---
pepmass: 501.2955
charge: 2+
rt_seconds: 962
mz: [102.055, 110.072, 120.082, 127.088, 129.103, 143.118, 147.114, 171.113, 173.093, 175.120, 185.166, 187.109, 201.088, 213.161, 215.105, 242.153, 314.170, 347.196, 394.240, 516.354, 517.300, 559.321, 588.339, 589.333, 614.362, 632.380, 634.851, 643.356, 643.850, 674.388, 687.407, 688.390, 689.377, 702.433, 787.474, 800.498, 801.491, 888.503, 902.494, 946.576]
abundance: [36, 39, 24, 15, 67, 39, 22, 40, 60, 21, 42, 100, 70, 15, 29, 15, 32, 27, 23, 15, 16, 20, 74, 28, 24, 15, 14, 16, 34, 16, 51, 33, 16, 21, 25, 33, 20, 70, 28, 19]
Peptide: IGEWLAGKK, high
Mods: none | Molecular formula: C47H76N12O12 | Calculated mass: 1000.5706 Da | Mass error: +5.9 ppm | Explained intensity: 24% | Cleavages seen: 5 of 8 | Precursor neutral mass: 1000.576 Da
Ion assignments: 888.503 = y8+ | 129.103 = y1-H2O+ | 171.113 = b2+ | 143.118 = a2+ | 102.055 = imm(E) | 147.114 = y1+ | 702.433 = y6+ | 516.354 = y5+
Probably co-isolated: AELVAAVAEK (2+), giving 201.088 = b2+ | 314.170 = b3+ | 347.196 = y3+ | 517.300 = y5+ | 588.339 = y6+ | 687.407 = y7+

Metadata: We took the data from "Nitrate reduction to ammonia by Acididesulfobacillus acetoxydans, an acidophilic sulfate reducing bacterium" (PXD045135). Derived from Acididesulfobacillus acetoxydans. The digest was prepared with trypsin. MS2 spectra: HCD, acquired on Orbitrap Exploris 480.